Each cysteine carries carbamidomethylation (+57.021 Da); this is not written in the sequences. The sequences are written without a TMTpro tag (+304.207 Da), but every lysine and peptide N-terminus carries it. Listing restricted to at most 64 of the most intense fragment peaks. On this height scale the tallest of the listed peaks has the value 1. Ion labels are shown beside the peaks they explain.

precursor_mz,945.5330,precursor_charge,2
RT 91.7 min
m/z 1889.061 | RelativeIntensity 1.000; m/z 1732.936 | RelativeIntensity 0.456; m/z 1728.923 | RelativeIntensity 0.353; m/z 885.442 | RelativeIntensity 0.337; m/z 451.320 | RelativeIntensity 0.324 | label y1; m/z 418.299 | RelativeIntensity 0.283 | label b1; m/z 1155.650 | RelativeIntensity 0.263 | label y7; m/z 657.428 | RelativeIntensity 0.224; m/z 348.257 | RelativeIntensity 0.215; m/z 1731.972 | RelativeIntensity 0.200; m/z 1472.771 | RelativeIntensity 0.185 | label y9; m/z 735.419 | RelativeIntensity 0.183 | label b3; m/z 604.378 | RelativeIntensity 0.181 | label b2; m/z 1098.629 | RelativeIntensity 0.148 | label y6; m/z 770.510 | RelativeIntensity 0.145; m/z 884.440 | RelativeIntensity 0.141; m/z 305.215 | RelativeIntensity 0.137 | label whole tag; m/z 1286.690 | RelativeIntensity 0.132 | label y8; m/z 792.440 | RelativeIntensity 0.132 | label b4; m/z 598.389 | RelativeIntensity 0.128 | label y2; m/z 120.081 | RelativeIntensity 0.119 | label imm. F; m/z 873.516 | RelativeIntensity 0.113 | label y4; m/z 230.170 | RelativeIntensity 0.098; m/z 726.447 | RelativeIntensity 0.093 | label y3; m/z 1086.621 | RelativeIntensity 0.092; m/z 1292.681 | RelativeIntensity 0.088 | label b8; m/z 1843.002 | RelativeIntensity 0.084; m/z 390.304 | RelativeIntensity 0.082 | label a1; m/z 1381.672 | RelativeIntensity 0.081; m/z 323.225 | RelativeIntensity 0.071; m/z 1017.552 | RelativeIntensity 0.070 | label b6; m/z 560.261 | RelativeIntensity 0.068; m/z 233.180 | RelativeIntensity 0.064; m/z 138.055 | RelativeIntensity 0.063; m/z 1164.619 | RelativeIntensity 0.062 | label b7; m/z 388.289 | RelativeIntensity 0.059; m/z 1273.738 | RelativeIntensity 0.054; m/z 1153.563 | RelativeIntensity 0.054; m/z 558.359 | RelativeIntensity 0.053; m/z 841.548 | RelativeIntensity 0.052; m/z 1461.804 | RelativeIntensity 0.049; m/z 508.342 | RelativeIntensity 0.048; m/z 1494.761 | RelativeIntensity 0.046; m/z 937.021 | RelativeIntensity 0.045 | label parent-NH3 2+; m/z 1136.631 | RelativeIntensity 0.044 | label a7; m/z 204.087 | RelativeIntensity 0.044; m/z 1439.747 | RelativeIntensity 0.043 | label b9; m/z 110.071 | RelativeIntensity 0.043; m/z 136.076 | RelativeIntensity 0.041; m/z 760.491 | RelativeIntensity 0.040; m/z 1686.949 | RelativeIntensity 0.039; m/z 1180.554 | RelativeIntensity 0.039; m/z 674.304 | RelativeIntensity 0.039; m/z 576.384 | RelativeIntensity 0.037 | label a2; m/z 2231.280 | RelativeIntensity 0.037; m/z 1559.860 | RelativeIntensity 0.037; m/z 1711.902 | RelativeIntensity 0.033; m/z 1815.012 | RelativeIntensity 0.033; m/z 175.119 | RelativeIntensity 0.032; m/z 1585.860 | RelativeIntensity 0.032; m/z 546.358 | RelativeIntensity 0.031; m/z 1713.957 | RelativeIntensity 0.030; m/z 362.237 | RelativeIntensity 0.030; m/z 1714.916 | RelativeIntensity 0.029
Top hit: LWMGPQFQFK
Match confidence: 0.99
Modified residues: only the fixed ones | Elemental formula: C79[13C]14H138N16[15N]4O19S | Precursor mass error: -0.2 ppm | Share of listed intensity explained: 38% | Bonds covered: 8 of 9 | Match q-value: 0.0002

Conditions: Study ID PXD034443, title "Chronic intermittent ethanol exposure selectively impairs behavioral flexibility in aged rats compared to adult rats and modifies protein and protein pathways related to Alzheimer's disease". Species sampled: Rattus norvegicus. Experimental condition: material: hippocampus; time: aged (70 weeks old at start); tmt mix: ethanol gavage and water gavage rats; fraction: 4. Cleavage enzyme: trypsin. Instrument = Q Exactive HF.